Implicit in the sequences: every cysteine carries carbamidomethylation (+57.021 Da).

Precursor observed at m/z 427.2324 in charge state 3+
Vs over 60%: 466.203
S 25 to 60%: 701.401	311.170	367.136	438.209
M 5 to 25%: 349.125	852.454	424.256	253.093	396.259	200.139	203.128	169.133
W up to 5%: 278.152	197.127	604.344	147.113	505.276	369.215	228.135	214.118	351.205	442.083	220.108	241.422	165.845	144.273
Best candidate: HDNVIPVNIMK
ID confidence: very strong, 99%
Runners-up: none
Precursor mass error: -0.1 ppm
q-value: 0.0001
From protein: Lipoamide acyltransferase component of branched-chain alpha-keto acid dehydrogenase complex, mitochondrial (dbt-1, Q23571)
Position in protein: 401-411
Organism: Caenorhabditis elegans
Ions assigned:
y1: 147.11
y2: 278.15
y4: 505.28
y5: 604.34
y6: 701.40
y6++: 351.21
b2: 253.09
b3: 367.14
b4: 466.20
b3-H2O: 349.13
a4: 438.21
internal PV-CO: 169.13
internal PV: 197.13
internal NI-CO: 200.14
internal NV: 214.12
internal NI: 228.14
internal PVN: 311.17
internal NVIP: 424.26

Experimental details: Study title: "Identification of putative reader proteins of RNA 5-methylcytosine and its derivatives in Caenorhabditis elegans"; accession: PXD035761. The biological material was derived from Caenorhabditis elegans. The sample: material: whole worm lysate, RNA bait pulldown; time: gravid adult; medium: NGM plates with E. coli HB101. Digestion: trypsin. Data acquired on Q Exactive. The peak lists were processed by MaxQuant, which moves fragments of known charge to their 1+ m/z.